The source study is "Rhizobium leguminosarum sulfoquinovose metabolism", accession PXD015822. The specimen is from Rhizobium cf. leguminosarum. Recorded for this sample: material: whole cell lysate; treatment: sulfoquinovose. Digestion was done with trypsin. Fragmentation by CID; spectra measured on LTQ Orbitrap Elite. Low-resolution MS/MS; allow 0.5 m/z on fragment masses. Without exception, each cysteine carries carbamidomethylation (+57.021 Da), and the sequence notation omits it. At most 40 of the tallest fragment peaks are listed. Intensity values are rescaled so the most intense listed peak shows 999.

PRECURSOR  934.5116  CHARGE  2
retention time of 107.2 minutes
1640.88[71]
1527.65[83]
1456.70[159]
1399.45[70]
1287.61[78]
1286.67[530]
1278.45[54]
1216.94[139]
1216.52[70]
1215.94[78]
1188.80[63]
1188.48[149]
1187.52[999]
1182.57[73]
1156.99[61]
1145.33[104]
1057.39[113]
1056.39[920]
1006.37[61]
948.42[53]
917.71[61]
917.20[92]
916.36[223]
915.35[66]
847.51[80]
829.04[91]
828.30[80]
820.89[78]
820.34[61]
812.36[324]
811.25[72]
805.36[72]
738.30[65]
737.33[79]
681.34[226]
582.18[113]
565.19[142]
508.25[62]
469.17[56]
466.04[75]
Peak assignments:
- b5, 469.17
- b6-NH3, 565.19
- b6, 582.18
- b7, 681.34
- b8, 812.36
- y16++, 820.89
- y10, 1056.39
- y10 M+1, 1057.39
- y11, 1187.52
- y11 M+1, 1188.48
- y12, 1286.67
- y12 M+1, 1287.61
- y14, 1456.70
- y15, 1527.65
- y16, 1640.88
Best candidate: VQIAGLVMPEEIAAELGK [0.90]
Mods: none
Chemical formula: C83H142N20O26S
Calculated mass: 1867.0125 Da
Precursor error: -2.1 ppm
Matched intensity: 67%
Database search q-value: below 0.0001